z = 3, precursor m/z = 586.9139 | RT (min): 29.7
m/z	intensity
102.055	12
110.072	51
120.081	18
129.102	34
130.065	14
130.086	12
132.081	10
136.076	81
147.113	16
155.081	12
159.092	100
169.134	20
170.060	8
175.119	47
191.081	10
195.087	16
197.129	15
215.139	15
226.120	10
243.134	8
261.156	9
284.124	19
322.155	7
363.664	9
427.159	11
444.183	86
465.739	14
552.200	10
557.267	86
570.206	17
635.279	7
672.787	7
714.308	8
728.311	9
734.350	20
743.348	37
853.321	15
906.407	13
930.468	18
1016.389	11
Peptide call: GHC(cam)NTPGEYWLGN(-nh3)DR
Match confidence: 70%
Close rivals: n/a
Precursor neutral mass: 1757.720 Da
Interpreted peaks: 102.055 (E immonium), 110.072 (H immonium), 136.076 (Y immonium), 155.081 (internal-PG), 159.092 (W immonium), 175.119 (y(1)+), 195.087 (b(2)+), 284.124 (internal-PGE), 363.664 (y(6)-NH3++), 444.183 (y(4)+), 552.200 (b(5)-H2O+), 557.267 (y(5)+), 570.206 (b(5)+), 743.348 (y(6)+), 853.321 (b(8)+), 906.407 (y(7)+), 1016.389 (b(9)+)

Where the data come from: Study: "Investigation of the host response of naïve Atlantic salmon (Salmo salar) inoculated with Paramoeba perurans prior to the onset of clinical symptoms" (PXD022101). Organism of origin: Salmo salar. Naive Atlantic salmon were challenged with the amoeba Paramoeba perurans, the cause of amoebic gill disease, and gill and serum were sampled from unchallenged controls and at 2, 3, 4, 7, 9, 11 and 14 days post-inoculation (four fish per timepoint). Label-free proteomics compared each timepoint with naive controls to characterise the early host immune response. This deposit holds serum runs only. Experimental condition: material: blood serum. Peptides were produced with trypsin as the protease. Instrument used: Q Exactive. Fragmentation used: HCD.